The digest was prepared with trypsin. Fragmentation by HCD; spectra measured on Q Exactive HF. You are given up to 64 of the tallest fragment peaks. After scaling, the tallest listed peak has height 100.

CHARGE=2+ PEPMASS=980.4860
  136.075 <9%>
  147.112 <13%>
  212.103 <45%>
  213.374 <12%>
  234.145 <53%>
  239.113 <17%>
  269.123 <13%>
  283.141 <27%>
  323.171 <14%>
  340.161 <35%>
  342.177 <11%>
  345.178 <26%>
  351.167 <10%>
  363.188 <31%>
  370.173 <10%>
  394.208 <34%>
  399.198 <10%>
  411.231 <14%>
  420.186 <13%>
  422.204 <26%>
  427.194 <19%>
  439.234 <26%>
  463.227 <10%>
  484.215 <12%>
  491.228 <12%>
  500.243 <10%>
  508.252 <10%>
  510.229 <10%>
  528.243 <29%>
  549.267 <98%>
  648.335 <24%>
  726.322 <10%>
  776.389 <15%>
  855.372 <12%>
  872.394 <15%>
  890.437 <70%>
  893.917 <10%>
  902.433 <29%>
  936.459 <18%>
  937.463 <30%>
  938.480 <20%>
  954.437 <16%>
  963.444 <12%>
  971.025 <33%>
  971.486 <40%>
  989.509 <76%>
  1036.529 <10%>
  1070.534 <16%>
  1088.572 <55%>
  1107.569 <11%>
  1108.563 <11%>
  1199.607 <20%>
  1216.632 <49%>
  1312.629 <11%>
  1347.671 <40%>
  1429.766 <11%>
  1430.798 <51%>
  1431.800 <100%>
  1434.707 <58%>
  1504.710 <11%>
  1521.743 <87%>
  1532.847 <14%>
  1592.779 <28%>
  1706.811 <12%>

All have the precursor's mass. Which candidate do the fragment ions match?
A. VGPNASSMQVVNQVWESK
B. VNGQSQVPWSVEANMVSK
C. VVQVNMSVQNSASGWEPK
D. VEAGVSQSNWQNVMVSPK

The answer is VGPNASSMQVVNQVWESK, option A. Ion matches (b and y): 20 for A, 3 for B, 1 for C and 4 for D.

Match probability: 99%
Ion assignments: 147.112 y1 | 212.103 internal-PN | 234.145 y2 | 269.123 internal-GPN | 283.141 internal-PNA | 340.161 internal-GPNA | 342.177 internal-VNQ | 345.178 y3-H2O | 351.167 b4-NH3 | 363.188 y3 | 370.173 internal-PNAS | 422.204 b5-NH3 | 439.234 b5 | 508.252 b6-H2O | 549.267 y4 | 648.335 y5 | 726.322 b8-H2O | 776.389 y6 | 855.372 b9-NH3 | 872.394 b9 | 890.437 y7 | 893.917 y16-NH3(2+) | 902.433 y16(2+) | 954.437 b10-NH3 | 971.486 parent-H2O(2+) | 989.509 y8 | 1070.534 b11 | 1088.572 y9 | 1199.607 y10-NH3 | 1216.632 y10 | 1312.629 b13 | 1347.671 y11 | 1434.707 y12 | 1504.710 y13-NH3 | 1521.743 y13 | 1592.779 y14 | 1706.811 y15